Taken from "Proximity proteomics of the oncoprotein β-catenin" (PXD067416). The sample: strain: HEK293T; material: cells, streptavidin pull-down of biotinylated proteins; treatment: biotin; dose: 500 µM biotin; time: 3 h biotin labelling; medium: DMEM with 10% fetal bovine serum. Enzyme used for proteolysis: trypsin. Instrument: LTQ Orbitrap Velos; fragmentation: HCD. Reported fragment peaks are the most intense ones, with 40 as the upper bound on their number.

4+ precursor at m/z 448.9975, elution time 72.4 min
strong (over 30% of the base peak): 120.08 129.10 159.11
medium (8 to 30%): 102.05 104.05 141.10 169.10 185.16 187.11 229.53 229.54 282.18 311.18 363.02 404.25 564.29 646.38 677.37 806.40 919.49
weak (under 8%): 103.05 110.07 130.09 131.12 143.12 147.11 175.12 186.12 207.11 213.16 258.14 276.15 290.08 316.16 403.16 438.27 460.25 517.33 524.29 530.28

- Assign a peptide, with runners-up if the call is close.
  1) MKPALFSVLC(+57.02)EIKEK	0.99

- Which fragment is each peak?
  102.05 is imm(E) | 104.05 is imm(M) | 120.08 is imm(F) | 129.10 is y1-H2O | 130.09 is y1-NH3 | 147.11 is y1 | 258.14 is y2-H2O | 276.15 is y2 | 282.18 is internal PAL | 403.16 is internal LC(+57.02)E | 404.25 is y3 | 460.25 is y7++ | 517.33 is y4 | 524.29 is b5-NH3 | 646.38 is y5 | 806.40 is y6 | 919.49 is y7

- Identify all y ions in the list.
  y1, y2, y3, y4, y5, y6 and y7.

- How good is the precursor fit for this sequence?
  The theoretical value, m/z 448.9980, yields a relative error of -1.0 ppm.